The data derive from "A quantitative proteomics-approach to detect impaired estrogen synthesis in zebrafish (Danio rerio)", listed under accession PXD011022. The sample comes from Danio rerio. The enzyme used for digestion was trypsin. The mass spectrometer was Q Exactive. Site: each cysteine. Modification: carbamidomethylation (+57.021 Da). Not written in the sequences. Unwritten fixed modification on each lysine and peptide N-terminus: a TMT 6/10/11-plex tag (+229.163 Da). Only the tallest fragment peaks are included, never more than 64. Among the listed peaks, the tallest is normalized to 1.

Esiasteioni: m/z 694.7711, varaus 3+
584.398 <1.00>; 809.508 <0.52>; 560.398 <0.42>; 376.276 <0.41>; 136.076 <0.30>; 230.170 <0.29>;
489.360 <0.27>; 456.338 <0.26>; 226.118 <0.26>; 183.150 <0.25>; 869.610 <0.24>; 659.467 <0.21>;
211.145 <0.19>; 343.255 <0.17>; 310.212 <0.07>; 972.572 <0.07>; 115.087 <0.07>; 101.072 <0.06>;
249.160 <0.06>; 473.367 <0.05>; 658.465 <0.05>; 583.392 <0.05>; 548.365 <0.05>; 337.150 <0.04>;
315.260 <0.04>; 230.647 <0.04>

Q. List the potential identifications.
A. LLQPQYLQPLVAIK
Probability: 99%

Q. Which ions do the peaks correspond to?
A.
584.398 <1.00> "b3+"; 809.508 <0.52> "b5+"; 560.398 <0.42> "y3+"; 376.276 <0.41> "y1+"; 136.076 <0.30> "immonium Y"; 230.170 <0.29> "tag ion";
489.360 <0.27> "y2+"; 456.338 <0.26> "b2+"; 226.118 <0.26> "int(QP)"; 183.150 <0.25> "int(PL-CO)"; 869.610 <0.24> "y6+"; 659.467 <0.21> "y4+";
211.145 <0.19> "int(PL)"; 343.255 <0.17> "b1+"; 310.212 <0.07> "int(PLV)"; 972.572 <0.07> "b6+"; 115.087 <0.07> "?"; 101.072 <0.06> "immonium Q";
249.160 <0.06> "?"; 473.367 <0.05> "?"; 658.465 <0.05> "?"; 583.392 <0.05> "?"; 548.365 <0.05> "?"; 337.150 <0.04> "?";
315.260 <0.04> "a1+"; 230.647 <0.04> "?"

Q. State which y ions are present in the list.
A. y1, y2, y3, y4 and y6.

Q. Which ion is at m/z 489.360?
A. That peak, m/z 489.360, is y2+: the last 2 residues (IK), charge 1+.

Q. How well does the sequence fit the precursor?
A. Error -5.0 ppm vs. calculated m/z 694.7746.